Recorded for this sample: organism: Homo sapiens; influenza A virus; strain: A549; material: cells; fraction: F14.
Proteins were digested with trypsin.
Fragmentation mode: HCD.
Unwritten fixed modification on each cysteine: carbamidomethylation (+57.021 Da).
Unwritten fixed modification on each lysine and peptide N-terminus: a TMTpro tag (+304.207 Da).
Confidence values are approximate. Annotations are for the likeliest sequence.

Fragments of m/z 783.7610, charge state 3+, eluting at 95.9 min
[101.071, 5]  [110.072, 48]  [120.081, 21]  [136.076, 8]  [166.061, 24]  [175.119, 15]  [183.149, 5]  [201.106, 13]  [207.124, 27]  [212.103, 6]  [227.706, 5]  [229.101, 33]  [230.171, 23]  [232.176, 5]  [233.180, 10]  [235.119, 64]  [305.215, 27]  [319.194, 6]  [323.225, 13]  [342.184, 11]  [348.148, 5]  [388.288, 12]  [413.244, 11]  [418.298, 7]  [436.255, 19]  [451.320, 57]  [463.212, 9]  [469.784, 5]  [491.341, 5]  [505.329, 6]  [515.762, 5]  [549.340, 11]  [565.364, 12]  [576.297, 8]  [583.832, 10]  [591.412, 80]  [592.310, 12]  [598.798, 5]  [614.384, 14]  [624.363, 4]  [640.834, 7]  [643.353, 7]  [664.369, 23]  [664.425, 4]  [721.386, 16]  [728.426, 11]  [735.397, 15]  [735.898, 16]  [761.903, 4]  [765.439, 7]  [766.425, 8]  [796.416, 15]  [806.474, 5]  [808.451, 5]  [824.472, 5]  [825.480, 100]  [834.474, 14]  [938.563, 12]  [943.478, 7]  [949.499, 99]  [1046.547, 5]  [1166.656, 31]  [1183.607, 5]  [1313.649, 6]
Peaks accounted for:
ion	m/z
y1	451.32
y2	614.38
y3	728.43
y4	825.48
y4++	413.24
y5	938.56
y5++	469.78
y7	1166.66
y7++	583.83
b1	436.26
b2	549.34
b3	664.37
b4	721.39
b5	834.47
b6	949.50
b7	1046.55
b8	1183.61
b8++	592.31
b9++	640.83
y4-NH3	808.45
a5	806.47
internal-PM-CO	201.11
internal-PH-CO	207.12
internal-PN	212.10
internal-PM	229.10
internal-PH	235.12
internal-PML	342.18
internal-PHPM	463.21
internal-PHPML	576.30
imm H	110.07
imm Y	136.08
cleaved tag	305.22
Ranked matches:
- MLDGLDPHPMLPNYK - firm
Chemical formula: C94[13C]14H171N21[15N]4O28S2
Monoisotopic mass: 2348.2518 Da
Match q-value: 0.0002
Source protein: DNA topoisomerase 2-beta (TOP2B, Q02880)
Taxon: Homo sapiens
Measured neutral mass: 2348.261 Da